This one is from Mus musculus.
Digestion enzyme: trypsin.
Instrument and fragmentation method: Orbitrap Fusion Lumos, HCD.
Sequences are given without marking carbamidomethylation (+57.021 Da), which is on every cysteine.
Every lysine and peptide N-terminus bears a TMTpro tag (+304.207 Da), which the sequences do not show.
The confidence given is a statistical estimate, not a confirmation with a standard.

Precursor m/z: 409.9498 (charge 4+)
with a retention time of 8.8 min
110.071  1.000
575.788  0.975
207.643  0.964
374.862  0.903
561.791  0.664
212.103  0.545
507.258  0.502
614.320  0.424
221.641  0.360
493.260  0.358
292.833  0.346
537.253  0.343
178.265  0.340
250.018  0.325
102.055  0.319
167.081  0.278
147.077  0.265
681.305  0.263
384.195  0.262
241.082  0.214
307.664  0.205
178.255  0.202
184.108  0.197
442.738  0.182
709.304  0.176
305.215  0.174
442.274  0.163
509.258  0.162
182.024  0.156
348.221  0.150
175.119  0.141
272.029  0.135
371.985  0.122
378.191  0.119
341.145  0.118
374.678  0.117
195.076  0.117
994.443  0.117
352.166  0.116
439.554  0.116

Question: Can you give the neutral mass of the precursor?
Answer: From (m/z − 1.00728) × 4 we get 1635.770 Da.

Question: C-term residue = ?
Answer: Residue: glutamine (Q).

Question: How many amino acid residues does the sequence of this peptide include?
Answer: Peptide length = 11 residues.

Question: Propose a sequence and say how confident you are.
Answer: HGDNREHPNEQ
ID confidence: firm, 99%
Other candidates: none close

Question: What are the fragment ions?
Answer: y1 147.077 | b1 442.274 | b1++ 221.641 | b3 614.320 | b3++ 307.664 | b5++ 442.738 | b6++ 507.258 | b7++ 575.788 | b7+++ 384.195 | internal PNE 341.145 | internal NREH 537.253 | Imm-E 102.055 | Imm-H 110.071 | tag ion 305.215

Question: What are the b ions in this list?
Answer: b1, b3, b5, b6 and b7.

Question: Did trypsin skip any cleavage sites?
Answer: The count is 1, after R5.

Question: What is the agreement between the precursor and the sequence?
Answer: Expected m/z 409.9491; deviation +1.6 ppm.

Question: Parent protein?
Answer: C-terminal-binding protein 2 (Ctbp2, P56546), residues 435 to 445.